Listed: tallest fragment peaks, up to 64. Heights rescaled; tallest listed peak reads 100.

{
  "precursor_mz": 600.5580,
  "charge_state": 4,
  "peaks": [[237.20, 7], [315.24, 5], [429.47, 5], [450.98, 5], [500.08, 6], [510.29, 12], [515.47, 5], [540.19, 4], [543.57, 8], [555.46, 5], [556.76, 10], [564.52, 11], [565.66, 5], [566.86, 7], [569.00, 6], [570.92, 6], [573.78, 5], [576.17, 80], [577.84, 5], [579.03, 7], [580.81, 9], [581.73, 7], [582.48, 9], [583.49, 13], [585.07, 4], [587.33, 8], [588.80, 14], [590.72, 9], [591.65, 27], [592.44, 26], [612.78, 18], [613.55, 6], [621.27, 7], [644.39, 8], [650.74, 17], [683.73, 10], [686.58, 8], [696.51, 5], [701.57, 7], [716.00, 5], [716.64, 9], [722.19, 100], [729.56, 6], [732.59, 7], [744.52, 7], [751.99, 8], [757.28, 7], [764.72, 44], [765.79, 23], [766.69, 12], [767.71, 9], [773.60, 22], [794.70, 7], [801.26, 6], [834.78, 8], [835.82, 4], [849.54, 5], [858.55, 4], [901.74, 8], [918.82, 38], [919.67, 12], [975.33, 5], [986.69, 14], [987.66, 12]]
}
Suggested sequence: VHDVLPAHEEIKEEESIEPAK
Chance of being right: 0.99
Competing matches: -
Molecular formula: C105H167N27O37
Calculated mass: 2398.2016 Da
Precursor error: +0.5 ppm
Protein's organism: Selaginella moellendorffii
Order not fixed by the main ion series: V1-H2, V4-L5, P6-A7, H8-E9, I11-E14, S16-E18, P19-A20
Assignments:
- 315.24: y3
- 644.39: y6
- 773.60: y7
- 701.57: y12 2+
- 834.78: y14 2+
- 556.76: y14 3+
- 918.82: y16 2+
- 683.73: y18 3+
- 237.20: b2
- 732.59: b7
- 564.52: b10 2+
- 751.99: b20 3+
- 722.19: y19 3+ or b19-H2O 3+

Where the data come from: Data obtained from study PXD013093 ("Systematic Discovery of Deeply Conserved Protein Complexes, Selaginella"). Derived from Selaginella moellendorffii. Sample conditions: run type: fraction series; material: green tissue; extract: native protein extract, size exclusion chromatography; fraction: SEC fraction 05. Digestion of the proteins employed trypsin. Instrument for these spectra: Orbitrap Fusion Lumos. Expect fragment mass errors of up to 0.5 m/z.